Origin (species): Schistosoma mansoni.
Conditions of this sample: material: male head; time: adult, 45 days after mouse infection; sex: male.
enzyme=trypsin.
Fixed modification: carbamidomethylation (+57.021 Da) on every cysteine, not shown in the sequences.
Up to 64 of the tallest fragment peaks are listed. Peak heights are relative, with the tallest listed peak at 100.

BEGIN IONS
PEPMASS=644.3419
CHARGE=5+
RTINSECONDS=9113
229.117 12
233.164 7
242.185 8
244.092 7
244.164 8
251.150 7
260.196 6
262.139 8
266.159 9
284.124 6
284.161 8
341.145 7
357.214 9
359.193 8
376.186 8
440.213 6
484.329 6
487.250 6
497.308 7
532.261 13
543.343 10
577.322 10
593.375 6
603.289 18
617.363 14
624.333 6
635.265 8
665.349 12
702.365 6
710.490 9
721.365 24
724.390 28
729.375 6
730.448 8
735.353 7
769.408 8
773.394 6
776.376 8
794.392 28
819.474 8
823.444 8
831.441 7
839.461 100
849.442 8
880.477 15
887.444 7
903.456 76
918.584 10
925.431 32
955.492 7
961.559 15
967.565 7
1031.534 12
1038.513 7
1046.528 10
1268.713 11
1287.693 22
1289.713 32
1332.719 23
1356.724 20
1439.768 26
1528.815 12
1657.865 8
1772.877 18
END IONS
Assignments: 266.159 [b2], 577.322 [b10-17^2], 839.461 [y7-64], 903.456 [y7], 918.584 [b8], 1268.713 [y11-64], 1332.719 [y11], 1356.724 [b12], 1439.768 [b13-18], 1528.815 [b14], 1657.865 [b15], 1772.877 [b16]
Call: HKELIALLHDGETAEDLSTLKPEELLM(ox)R 0.90
Modified residues: oxidation on M27
Elemental formula: C140H233N37O47S
Calculated monoisotopic mass: 3216.6700 Da
Error: +1.0 ppm
Intensity explained: 37%
Bond coverage: 8 of 27
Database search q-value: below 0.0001
Neutral mass: 3216.673 Da
Order not shown by the fragments: H1-K2, E3-L8, H9-E12, T13-A14, S18-K21, P22-R28
Further peaks fit a co-eluting peptide: DGAEYVVESTGVFTTIDK (3+, m/z 644.32): 244.092 [b3], 262.139 [y2], 635.265 [b6], 724.390 [y6], 880.477 [y8]